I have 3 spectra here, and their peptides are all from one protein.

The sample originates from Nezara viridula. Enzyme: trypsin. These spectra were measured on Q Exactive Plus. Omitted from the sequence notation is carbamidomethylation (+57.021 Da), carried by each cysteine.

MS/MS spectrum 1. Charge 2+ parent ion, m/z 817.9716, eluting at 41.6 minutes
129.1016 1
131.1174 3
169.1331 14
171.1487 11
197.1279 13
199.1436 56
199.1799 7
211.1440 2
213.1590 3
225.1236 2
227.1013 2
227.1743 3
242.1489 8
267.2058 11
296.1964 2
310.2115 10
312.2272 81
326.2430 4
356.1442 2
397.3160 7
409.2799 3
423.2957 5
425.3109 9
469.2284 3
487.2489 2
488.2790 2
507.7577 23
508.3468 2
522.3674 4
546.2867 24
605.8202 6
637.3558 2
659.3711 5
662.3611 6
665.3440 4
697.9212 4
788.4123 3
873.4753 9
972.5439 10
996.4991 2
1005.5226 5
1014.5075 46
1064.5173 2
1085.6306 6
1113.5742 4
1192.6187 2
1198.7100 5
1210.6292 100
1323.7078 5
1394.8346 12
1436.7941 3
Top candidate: VVIIPVPEELPSSQK, 99%
Ion assignments:
ion	m/z
y5	546.2867
y6	659.3711
y7	788.4123
y9	1014.5075
y9++	507.7577
y10	1113.5742
y11	1210.6292
y11++	605.8202
y12	1323.7078
y12++	662.3611
y13	1436.7941
b2	199.1436
b3	312.2272
b4	425.3109
b5	522.3674
y1-H2O	129.1016
y9-H2O	996.4991
y11-H2O	1192.6187
a2	171.1487
a4	397.3160
internal PV-CO	169.1331
internal PV	197.1279
internal II-CO	199.1799
internal IP	211.1440
internal VI	213.1590
internal PE	227.1013
internal II	227.1743
internal IPV	310.2115
internal VII	326.2430
internal PEE	356.1442
internal VIIP	423.2957
internal PEEL	469.2284
internal PVPEEL	665.3440

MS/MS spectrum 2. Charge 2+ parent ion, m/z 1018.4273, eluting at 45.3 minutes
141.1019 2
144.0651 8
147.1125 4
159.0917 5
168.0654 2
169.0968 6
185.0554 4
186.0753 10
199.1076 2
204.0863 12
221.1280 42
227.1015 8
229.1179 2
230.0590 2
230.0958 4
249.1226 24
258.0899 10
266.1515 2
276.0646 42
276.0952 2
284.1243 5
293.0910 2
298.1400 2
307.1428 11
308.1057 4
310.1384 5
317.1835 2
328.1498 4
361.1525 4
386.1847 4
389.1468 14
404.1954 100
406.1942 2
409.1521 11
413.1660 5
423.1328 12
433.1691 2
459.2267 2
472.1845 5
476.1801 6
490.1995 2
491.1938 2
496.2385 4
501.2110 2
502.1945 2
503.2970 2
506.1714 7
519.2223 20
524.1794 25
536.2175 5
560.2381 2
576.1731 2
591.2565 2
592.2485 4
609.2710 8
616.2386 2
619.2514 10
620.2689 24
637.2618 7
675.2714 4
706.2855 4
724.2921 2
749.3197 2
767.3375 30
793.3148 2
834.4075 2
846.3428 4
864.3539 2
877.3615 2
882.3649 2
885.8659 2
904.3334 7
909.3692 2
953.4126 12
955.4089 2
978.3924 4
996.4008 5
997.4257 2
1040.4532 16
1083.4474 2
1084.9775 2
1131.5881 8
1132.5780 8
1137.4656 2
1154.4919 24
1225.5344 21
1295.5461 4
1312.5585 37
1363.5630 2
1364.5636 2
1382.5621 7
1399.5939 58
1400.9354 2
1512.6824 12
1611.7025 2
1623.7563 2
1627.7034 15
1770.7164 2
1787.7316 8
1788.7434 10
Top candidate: TFCDLSSANSWFTDPCK, 99%
Ion assignments:
ion	m/z
y1	147.1125
y2	307.1428
y3	404.1954
y4	519.2223
y5	620.2689
y6	767.3375
y7	953.4126
y8	1040.4532
y9	1154.4919
y10	1225.5344
y11	1312.5585
y12	1399.5939
y13	1512.6824
y14	1627.7034
y15	1787.7316
b2	249.1226
b3	409.1521
b4	524.1794
b5	637.2618
b6	724.2921
b8	882.3649
b9	996.4008
b10	1083.4474
y3-H2O	386.1847
y4-H2O	501.2110
y4-NH3	502.1945
y6-H2O	749.3197
y9-NH3	1137.4656
y12-NH3	1382.5621
y15-NH3	1770.7164
b4-H2O	506.1714
b5-H2O	619.2514
b6-H2O	706.2855
b7-H2O	793.3148
b8-H2O	864.3539
b9-H2O	978.3924
a2	221.1280
a5	609.2710
internal DL	229.1179
internal PC-CO	230.0958
internal PC	258.0899
internal CD	276.0646
internal FC	308.1057
internal CDL	389.1468
internal FCD	423.1328
internal CDLS	476.1801
internal FCDL	536.2175
imm. W	159.0917
y15 13C	1788.7434

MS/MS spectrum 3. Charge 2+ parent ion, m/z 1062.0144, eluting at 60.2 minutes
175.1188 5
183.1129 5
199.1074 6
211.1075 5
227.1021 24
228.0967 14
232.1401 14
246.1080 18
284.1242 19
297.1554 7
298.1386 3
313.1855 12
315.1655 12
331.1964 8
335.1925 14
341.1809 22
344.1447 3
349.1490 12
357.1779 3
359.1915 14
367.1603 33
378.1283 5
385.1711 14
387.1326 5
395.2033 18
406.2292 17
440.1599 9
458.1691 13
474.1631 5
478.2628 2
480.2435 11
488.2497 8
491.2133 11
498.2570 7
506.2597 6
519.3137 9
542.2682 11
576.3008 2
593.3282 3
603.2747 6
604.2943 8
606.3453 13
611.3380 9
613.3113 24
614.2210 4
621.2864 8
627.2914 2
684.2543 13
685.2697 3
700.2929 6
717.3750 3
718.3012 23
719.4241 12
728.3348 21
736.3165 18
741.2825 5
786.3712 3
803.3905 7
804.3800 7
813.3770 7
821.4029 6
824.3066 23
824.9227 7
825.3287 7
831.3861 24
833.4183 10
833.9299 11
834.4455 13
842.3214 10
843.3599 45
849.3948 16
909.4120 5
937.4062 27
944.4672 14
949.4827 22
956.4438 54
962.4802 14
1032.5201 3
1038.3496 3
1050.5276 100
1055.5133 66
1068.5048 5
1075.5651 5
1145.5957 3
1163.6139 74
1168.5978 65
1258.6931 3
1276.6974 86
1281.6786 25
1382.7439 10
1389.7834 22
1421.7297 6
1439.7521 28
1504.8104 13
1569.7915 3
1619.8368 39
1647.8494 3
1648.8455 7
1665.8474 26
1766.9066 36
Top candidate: (-17.03)-QVSCPEGTIIVIDDAFYGR, 99%
Ion assignments:
ion	m/z
y1	175.1188
y2	232.1401
y3	395.2033
y4	542.2682
y5	613.3113
y6	728.3348
y7	843.3599
y8	956.4438
y9	1055.5133
y10	1168.5978
y11	1281.6786
y13	1439.7521
y15	1665.8474
y15++	833.4183
b2	211.1075
b3	298.1386
b4	458.1691
b7	741.2825
b10	1068.5048
y13-H2O	1421.7297
y15-H2O	1647.8494
b4-H2O	440.1599
b9-H2O	937.4062
a2	183.1129
internal PEG	284.1242
internal IDD	344.1447
internal PEGT	385.1711
internal CPE	387.1326
internal SCPE	474.1631
internal PEGTI	498.2570
internal PEGTII	611.3380

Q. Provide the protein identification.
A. SUEL-type lectin domain-containing protein (NEZAVI_LOCUS14677, A0A9P0HS40).

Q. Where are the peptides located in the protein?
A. QVSCPEGTIIVIDDAFYGR (130-148), TFCDLSSANSWFTDPCK (182-198), VVIIPVPEELPSSQK (482-496).

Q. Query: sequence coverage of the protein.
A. The peptides include 51 of the 640 residues of the protein (8%).